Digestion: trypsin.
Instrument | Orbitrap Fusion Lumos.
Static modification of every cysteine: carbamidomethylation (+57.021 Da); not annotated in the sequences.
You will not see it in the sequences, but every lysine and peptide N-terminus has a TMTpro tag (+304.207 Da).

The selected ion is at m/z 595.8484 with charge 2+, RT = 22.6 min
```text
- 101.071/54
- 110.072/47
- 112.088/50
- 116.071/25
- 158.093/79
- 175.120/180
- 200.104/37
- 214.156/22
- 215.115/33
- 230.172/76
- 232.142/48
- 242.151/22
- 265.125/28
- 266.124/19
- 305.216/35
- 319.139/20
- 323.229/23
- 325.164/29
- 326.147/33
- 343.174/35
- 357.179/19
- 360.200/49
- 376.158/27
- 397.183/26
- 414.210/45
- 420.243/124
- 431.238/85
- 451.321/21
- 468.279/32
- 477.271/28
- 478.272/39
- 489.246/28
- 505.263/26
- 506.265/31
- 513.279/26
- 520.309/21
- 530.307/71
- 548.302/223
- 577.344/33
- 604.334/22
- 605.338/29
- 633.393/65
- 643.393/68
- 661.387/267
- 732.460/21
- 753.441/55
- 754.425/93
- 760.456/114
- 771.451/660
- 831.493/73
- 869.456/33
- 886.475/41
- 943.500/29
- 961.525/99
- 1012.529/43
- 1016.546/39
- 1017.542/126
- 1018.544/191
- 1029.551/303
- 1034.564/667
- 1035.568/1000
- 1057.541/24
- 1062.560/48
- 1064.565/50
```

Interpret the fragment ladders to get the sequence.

The neutral mass calculated from the precursor m/z 595.8484 and charge 2+ is 1189.682 Da.

Take water plus a proton (19.018) as the start and read the y series from the C-terminus:
y1 175.120: +156.102 = R
y2 232.142: +57.022 = G
y3 360.200: +128.058 = Q
y4 431.238: +71.038 = A
y5 530.307: +99.069 = V
y6 643.393: +113.086 = L/I
y7 771.451: +128.058 = Q
The last y ion falls 419.24 short of MH+, which corresponds to D with the terminal +304.21

The b series goes from the N-terminus, and its starting value is a proton (1.007):
b1 420.243: +419.236 = D with the terminal +304.21
b2 548.302: +128.059 = Q
b3 661.387: +113.085 = L/I
b4 760.456: +99.069 = V
b5 831.493: +71.037 = A
Step from the last b ion to MH+ less water: 341.19 = a stretch that the mass alone does not identify

So the match is DQIVAQGR, and its mass works out to 1189.674 Da. Telling L from I takes more than these masses.

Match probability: 0.99
What each peak is: {"101.071": "Imm-Q", "112.088": "Imm-R-NH3", "158.093": "y1-NH3", "175.120": "y1", "215.115": "y2-NH3", "232.142": "y2", "305.216": "whole tag", "343.174": "y3-NH3", "360.200": "y3", "414.210": "y4-NH3", "420.243": "b1", "431.238": "y4", "513.279": "y5-NH3", "520.309": "a2", "530.307": "y5", "548.302": "b2", "633.393": "a3", "643.393": "y6", "661.387": "b3", "732.460": "a4", "754.425": "y7-NH3", "760.456": "b4", "771.451": "y7", "831.493": "b5"}